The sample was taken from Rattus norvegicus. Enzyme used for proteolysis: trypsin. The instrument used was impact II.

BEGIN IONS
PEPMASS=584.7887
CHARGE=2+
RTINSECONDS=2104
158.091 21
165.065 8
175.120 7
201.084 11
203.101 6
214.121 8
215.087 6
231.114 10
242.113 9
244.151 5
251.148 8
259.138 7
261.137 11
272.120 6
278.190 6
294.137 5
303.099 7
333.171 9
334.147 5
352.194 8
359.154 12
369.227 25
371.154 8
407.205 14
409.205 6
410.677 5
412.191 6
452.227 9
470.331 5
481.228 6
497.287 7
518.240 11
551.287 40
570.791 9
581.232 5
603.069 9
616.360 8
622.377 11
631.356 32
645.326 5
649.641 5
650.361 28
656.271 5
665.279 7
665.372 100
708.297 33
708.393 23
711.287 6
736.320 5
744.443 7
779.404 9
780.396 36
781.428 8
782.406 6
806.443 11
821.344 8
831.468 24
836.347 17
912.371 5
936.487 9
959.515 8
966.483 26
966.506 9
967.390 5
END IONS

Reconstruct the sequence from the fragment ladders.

The precursor m/z of 584.7887 at charge 2+ translates to a neutral mass of 1167.563 Da.

The y-ion series, read from the C-terminus, with a start of 19.018 (water plus a proton):
y1 175.120: +156.102 = R
y3 369.227: +194.107 = maybe P + P
y4 497.287: +128.060 = Q
y6 665.372: +168.085 = tentatively A + P, order unknown
y7 780.396: +115.024 = D
y8 966.483: +186.087 = W
From the end of the y ladder to the whole peptide (MH+): 202.09 = tentatively A + M, or C + V, or T + T, order unknown

The steps fix (202.09 Da)WD(168.085 Da)Q(194.107 Da)R, where a mass stands for residues that they leave open.

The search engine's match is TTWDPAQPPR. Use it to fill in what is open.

Gap 202.09 -> TT (202.095)
Gap 168.085 -> PA (168.090)
Gap 194.107 -> PP (194.106)
Peptide mass: 1167.567 Da (calculated).

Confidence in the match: almost certain, 99%
Peak identities:
| m/z | ion |
|---|---|
| 158.091 | y1-NH3 |
| 175.120 | y1 |
| 203.101 | b2 |
| 352.194 | y3-NH3 |
| 369.227 | y3 |
| 497.287 | y4 |
| 551.287 | y5-NH3 |
| 665.372 | y6 |
| 780.396 | y7 |
| 966.483 | y8 |